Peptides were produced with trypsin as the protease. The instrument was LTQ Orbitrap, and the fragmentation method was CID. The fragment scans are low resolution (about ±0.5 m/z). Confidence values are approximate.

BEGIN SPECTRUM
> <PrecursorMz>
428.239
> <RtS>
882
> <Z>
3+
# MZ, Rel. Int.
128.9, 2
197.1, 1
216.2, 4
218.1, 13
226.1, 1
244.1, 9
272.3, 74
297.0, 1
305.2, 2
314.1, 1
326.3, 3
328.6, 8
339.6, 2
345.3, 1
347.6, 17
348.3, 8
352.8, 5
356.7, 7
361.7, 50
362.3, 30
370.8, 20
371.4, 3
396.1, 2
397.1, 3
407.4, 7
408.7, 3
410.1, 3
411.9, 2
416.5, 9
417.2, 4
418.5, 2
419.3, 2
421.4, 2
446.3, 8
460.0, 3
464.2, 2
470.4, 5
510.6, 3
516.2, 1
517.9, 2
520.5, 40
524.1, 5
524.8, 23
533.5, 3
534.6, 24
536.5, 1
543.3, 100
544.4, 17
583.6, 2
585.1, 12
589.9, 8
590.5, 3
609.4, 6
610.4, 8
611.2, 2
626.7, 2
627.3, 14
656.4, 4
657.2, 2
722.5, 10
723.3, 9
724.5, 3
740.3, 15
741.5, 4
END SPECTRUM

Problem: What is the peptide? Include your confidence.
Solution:
  NTKPGELPVEAK (confidence 99%)

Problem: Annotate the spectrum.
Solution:
218.1: y2
446.3: y4
543.3: y5
272.3: y5++
656.4: y6
328.6: y6++
534.6: y10++
585.1: y11++
216.2: b2
627.3: b6
740.3: b7
370.8: b7++
533.5: b10++
326.3: b3-H2O
361.7: b7-H2O++
544.4: y5 isotope
741.5: b7 isotope

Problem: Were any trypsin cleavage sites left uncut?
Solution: Missed sites: 0.

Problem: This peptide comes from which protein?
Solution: Phenylalanine--tRNA ligase beta subunit (pheT, A0ABY6HKW3, Acetobacterium wieringae), residues 588 to 599.

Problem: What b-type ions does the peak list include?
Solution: b2, b6, b7 and b10.

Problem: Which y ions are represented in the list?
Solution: y2, y4, y5, y6, y10 and y11.